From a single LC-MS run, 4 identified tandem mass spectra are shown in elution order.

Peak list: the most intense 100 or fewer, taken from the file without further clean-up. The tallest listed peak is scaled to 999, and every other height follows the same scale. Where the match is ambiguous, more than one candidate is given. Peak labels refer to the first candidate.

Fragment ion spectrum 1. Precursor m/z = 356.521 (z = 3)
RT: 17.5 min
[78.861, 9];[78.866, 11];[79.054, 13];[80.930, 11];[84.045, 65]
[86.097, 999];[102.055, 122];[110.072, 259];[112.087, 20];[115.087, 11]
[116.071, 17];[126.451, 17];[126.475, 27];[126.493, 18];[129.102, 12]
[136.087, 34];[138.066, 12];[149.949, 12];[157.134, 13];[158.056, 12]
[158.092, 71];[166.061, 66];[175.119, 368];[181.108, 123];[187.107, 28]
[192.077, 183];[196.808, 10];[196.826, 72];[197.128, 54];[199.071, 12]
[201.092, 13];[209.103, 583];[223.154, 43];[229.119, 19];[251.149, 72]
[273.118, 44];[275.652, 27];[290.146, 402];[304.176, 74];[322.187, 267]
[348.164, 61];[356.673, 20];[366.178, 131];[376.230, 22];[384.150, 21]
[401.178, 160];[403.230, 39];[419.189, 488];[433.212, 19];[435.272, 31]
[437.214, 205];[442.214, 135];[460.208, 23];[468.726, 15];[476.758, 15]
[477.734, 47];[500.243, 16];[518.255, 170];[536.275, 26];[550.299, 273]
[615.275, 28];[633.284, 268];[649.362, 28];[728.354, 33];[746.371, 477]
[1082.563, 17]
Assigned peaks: y1 +R = 175.119, y2 +D = 290.146, y3 +E = 419.189, y4 +V = 518.255, y5 +D = 633.284, y6 +L = 746.371, y7(2+) +H = 442.214, y8(2+) +A = 477.734, b3 +LAH = 322.187, b4 +L = 435.272, b5 +D = 550.299, b5(2+) = 275.652, b6 +V = 649.362, y1-NH3 = 158.092, y2-NH3 = 273.118, y3-H2O = 401.178, y3-H2O(2+) = 201.092, y4-H2O = 500.243, y5-H2O = 615.275, y6-H2O = 728.354, y7-H2O(2+) = 433.212, y8-H2O(2+) = 468.726, b3-H2O = 304.176, a2 = 157.134, int(AH-CO) = 181.108, int(AH) = 209.103, int(HL-CO) = 223.154, int(LD) = 229.119, int(HL) = 251.149, int(HLD) = 366.178, int(AHLD) = 437.214, immonium E-H2O = 84.045, immonium L/I = 86.097, immonium E = 102.055, immonium H = 110.072, immonium R-NH3 = 112.087
Possible sequences:
1. LAHLDVEDR	almost certain, 99%
Share of listed intensity explained: 87%
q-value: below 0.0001
Protein's organism: Sordaria macrospora

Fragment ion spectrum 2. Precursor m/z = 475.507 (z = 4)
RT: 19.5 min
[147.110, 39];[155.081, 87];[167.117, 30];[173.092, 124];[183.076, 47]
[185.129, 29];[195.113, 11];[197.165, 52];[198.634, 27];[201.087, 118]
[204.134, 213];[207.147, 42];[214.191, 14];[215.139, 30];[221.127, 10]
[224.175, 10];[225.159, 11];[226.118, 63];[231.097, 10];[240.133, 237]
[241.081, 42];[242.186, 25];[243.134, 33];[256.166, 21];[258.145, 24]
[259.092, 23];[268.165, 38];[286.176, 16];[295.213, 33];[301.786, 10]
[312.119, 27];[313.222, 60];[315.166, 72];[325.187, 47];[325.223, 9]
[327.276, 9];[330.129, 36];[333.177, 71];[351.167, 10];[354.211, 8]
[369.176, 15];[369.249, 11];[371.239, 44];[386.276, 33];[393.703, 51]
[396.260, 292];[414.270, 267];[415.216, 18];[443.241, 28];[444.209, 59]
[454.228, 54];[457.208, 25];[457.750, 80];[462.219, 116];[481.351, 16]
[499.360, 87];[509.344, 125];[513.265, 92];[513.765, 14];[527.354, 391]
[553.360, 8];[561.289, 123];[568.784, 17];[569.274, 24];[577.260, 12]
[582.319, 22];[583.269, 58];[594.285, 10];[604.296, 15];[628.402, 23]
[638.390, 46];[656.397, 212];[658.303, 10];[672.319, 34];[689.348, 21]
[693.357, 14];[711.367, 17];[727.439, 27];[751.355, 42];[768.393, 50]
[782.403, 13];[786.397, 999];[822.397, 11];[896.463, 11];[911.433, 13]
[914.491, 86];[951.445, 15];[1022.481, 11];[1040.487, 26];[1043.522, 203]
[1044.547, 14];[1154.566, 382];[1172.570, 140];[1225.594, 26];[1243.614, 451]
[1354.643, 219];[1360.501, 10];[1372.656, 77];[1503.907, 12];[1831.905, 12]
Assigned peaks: y2 +GK = 204.134, y3 +E = 333.177, y4 +E = 462.219, y5 +V = 561.289, y6 +Q = 689.348, y7 +P = 786.397, y7(2+) = 393.703, y8 +K = 914.491, y8(2+) = 457.750, y10 +EE = 1172.570, y11 +A = 1243.614, y12 +E = 1372.656, b2 +KL = 242.186, b3 +A = 313.222, b4 +T = 414.270, b5 +L = 527.354, b6 +E = 656.397, b7 +A = 727.439, y3-H2O = 315.166, y4-H2O = 444.209, y6-NH3 = 672.319, y7-H2O = 768.393, y9-H2O(2+) = 513.265, y10-H2O = 1154.566, y11-H2O = 1225.594, y12-H2O = 1354.643, b2-H2O = 224.175, b2-NH3 = 225.159, b3-H2O = 295.213, b4-H2O = 396.260, b4-H2O(2+) = 198.634, b5-H2O = 509.344, b6-H2O = 638.390, a2 = 214.191, a4 = 386.276, a5 = 499.360, a6 = 628.402, int(AT-H2O) = 155.081, int(AT) = 173.092, int(EA-H2O) = 183.076, int(LA) = 185.129, int(EA) = 201.087, int(TL) = 215.139, int(PQ) = 226.118, int(EE-CO) = 231.097, int(EK-H2O) = 240.133, int(EE-H2O) = 241.081, int(LE) = 243.134, int(EK) = 258.145, int(EE) = 259.092, int(LAT-H2O) = 268.165, int(LAT) = 286.176, int(EAE-H2O) = 312.119, int(PQV) = 325.187, int(EAE) = 330.129, int(KPQ) = 354.211, int(ATLE) = 415.216, int(PQVE) = 454.228, int(PQVEE) = 583.269, y9-H2O(2+) iso1 = 513.765
Possible sequences:
1. KLATLEAEEKPQVEEGK	almost certain, 99%
Share of listed intensity explained: 87%
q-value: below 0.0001
Protein's organism: Sordaria macrospora

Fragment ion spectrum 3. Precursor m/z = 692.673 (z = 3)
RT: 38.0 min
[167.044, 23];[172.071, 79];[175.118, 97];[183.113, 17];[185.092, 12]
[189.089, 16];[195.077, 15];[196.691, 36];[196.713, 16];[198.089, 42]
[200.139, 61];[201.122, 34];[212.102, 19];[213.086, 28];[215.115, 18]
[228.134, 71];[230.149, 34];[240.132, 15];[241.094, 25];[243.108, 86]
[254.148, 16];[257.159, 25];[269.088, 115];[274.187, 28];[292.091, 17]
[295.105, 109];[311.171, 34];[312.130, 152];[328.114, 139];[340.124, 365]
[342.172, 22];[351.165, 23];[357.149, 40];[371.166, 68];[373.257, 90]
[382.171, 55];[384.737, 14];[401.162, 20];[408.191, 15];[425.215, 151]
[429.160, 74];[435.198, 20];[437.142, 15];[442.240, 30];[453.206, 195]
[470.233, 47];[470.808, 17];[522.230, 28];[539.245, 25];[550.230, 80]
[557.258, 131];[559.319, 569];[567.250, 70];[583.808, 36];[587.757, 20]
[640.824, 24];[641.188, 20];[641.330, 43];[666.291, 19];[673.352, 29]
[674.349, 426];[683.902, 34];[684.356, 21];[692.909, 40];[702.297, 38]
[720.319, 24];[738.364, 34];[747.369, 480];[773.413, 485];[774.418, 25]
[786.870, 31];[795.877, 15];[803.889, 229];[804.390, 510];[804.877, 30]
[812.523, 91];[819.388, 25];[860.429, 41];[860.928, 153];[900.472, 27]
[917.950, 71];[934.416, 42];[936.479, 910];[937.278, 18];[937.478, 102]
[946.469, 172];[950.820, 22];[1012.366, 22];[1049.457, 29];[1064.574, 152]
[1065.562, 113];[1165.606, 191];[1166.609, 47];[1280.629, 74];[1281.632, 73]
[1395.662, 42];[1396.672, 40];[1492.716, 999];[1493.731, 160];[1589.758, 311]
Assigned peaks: y1 +R = 175.118, y2 +V = 274.187, y3 +V = 373.257, y5 +GE = 559.319, y6 +D = 674.349, y7 +V = 773.413, y8 +Y = 936.479, y9 +K = 1064.574, y10 +T = 1165.606, y11 +D = 1280.629, y11(2+) = 640.824, y12 +D = 1395.662, y13 +P = 1492.716, y14(2+) +N = 803.889, y15(2+) +I = 860.429, b4 = 243.108, b5 +N = 357.149, b6 +I = 470.233, y2-NH3 = 257.159, y13-NH3(2+) = 738.364, y14-NH3 = 1589.758, b5-NH3 = 340.124, b6-NH3 = 453.206, b7-NH3 = 567.250, a4 = 215.115, a6 = 442.240, int(GN) = 172.071, int(PD-CO) = 185.092, int(NI-CO) = 200.139, int(NP) = 212.102, int(PD) = 213.086, int(NI) = 228.134, int(TK) = 230.149, int(PDD) = 328.114, int(VDGE) = 401.162, int(PDDT) = 429.160, int(PDDTK) = 557.258, int(PDDTKY) = 720.319, y7 iso1 = 774.418, y8 iso1 = 937.478, y10 iso1 = 1166.609, y11 iso1 = 1281.632, y12 iso1 = 1396.672, y13 iso1 = 1493.731
Possible sequences:
1. GGAGNINPDDTKYVDGEVVR	almost certain, 99%
Share of listed intensity explained: 67%
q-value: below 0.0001
Protein's organism: Sordaria macrospora

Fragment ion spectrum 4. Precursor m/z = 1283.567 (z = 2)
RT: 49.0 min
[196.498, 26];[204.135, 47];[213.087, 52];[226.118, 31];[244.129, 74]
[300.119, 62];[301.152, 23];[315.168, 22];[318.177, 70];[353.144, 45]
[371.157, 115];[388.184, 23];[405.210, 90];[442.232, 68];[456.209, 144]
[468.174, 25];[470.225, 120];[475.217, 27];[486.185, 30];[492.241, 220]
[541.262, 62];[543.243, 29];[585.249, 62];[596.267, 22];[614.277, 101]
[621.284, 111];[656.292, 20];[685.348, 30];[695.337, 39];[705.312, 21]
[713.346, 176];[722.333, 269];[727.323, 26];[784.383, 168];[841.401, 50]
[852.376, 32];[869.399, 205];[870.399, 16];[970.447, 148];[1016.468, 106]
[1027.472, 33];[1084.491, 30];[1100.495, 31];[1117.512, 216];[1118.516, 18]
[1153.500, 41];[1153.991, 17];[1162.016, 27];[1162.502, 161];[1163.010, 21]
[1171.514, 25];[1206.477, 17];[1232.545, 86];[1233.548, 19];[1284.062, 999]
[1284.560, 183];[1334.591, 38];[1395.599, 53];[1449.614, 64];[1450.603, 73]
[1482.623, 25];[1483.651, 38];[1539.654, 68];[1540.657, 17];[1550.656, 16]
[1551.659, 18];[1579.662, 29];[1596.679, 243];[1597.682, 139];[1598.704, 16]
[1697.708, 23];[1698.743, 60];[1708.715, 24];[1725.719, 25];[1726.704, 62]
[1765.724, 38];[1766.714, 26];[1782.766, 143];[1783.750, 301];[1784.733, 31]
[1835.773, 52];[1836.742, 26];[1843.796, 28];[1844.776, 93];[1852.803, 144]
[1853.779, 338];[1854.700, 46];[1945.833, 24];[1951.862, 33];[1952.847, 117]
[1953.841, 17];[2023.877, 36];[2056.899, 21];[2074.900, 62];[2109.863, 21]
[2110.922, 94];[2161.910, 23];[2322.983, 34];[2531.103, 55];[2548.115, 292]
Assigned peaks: y2 +GK = 204.135, y3 +N = 318.177, y4 +S = 405.210, y5 +S = 492.241, y6 +E = 621.284, y7 +T = 722.333, y8 +F = 869.399, y9 +F = 1016.468, y10 +T = 1117.512, y11 +D = 1232.545, y12 +Y = 1395.599, y13 +S = 1482.623, y14 +G = 1539.654, y15 +G = 1596.679, y16 +E = 1725.719, y17 +G = 1782.766, y18 +A = 1853.779, y19 +V = 1952.847, y20 +A = 2023.877, y21 +S = 2110.922, y23 +PD = 2322.983, y23(2+) = 1162.016, b2 +KD = 244.129, b4 +PD = 456.209, b5 +S = 543.243, b6 +A = 614.277, b7 +V = 713.346, b8 +A = 784.383, b9 +G = 841.401, b10 +E = 970.447, b11 +G = 1027.472, b12 +G = 1084.491, b13 +S = 1171.514, b14 +Y = 1334.591, b15 +D = 1449.614, b16 +T = 1550.656, b17 +F = 1697.708, b18 +F = 1844.776, b19 +T = 1945.833, b20 +E = 2074.900, b21 +S = 2161.910, y3-NH3 = 301.152, y4-NH3 = 388.184, y5-NH3 = 475.217, y7-NH3 = 705.312, y8-NH3 = 852.376, y10-NH3 = 1100.495, y15-NH3 = 1579.662, y16-NH3 = 1708.715, y17-NH3 = 1765.724, y18-H2O = 1835.773, y18-NH3 = 1836.742, b2-H2O = 226.118, b6-H2O = 596.267, b7-H2O = 695.337, b13-H2O = 1153.500, b20-H2O = 2056.899, a7 = 685.348, int(DP) = 213.087, int(PDS) = 300.119, int(PDSA) = 371.157, int(PDSAV) = 470.225, int(PDSAVA) = 541.262, y8 iso1 = 870.399, y10 iso1 = 1118.516, y11 iso1 = 1233.548, y14 iso1 = 1540.657, b16 iso1 = 1551.659, y15 iso1 = 1597.682, y17-NH3 iso1 = 1766.714, y19 iso1 = 1953.841
Possible sequences:
1. KDPDSAVAGEGGSYDTFFTESSNGK	almost certain, 99%
Share of listed intensity explained: 64%
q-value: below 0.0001
Protein's organism: Sordaria macrospora

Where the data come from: The sample material stems from Sordaria macrospora. Experimental condition: strain: R19027 (wild type); genotype: wild type; genome: PRJNA391581; material: mycelium; time: 7 days; medium: BMM liquid medium; method: trypsin digestion, pH 8. Peptides were generated by digestion with trypsin.